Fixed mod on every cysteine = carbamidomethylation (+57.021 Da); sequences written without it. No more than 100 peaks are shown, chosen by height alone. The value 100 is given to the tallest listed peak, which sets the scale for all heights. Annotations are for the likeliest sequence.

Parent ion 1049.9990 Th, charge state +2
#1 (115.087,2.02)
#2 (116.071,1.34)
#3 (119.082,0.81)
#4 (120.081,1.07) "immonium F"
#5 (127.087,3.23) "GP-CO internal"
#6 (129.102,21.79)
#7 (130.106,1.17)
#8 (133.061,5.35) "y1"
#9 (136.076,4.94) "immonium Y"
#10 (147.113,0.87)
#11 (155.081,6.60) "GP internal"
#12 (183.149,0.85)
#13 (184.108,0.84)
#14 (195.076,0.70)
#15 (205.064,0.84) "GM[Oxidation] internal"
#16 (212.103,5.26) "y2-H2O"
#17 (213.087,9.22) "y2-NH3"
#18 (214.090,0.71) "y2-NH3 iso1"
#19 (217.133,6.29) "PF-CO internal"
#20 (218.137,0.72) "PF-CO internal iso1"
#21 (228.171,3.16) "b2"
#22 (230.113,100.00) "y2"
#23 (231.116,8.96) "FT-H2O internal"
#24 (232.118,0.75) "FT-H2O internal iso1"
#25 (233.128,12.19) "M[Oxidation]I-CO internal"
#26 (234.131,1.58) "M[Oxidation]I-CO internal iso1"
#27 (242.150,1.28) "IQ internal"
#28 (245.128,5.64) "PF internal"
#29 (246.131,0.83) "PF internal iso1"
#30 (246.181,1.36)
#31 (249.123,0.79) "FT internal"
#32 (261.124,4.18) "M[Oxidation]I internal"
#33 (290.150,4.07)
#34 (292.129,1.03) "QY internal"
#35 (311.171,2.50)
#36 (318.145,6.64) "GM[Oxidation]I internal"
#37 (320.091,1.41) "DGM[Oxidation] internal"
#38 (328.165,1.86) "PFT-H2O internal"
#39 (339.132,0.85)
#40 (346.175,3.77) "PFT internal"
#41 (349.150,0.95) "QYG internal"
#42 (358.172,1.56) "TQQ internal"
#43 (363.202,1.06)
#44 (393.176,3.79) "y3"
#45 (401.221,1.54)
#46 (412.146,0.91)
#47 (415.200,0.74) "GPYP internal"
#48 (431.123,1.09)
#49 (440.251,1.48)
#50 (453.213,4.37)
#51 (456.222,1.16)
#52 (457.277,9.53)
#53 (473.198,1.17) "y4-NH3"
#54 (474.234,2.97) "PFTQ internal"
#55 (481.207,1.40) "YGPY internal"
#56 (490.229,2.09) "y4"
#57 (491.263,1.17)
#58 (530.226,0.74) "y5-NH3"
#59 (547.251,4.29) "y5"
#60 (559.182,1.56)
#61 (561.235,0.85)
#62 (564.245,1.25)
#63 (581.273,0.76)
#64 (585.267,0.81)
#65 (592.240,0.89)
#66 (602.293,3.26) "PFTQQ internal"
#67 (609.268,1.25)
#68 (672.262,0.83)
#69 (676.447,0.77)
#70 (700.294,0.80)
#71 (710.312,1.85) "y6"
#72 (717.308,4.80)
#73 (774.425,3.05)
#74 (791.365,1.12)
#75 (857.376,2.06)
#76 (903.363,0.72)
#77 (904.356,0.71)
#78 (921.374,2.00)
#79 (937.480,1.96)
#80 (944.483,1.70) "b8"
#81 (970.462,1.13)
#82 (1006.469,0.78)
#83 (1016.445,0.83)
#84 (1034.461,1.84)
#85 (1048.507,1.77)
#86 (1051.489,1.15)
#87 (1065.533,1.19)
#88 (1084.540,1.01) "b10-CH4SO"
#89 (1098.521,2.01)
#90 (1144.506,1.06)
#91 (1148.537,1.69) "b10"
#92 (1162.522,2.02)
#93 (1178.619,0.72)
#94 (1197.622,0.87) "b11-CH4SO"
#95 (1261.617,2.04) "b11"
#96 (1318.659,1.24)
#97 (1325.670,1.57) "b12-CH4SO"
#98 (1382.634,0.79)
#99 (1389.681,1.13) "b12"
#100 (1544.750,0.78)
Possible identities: {"VKPFTQQDGM[Oxidation]IQYGPYPN": 0.99}
PTMs: oxidation on M10
Monoisotopic mass: 2097.9830 Da
Specificity: one end was not made by the enzyme

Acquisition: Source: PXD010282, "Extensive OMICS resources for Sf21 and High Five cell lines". The study covers Spodoptera frugiperda and Trichoplusia ni. Recorded for this sample: strain: Sf21; material: cells; extract: tryptic peptides, high pH reversed-phase prefractionated; method: MaxQuant Andromeda peak list, HCD FTMS. Digest: trypsin. Multiply charged fragments may be listed at their singly charged m/z, since the data were charge-deconvoluted.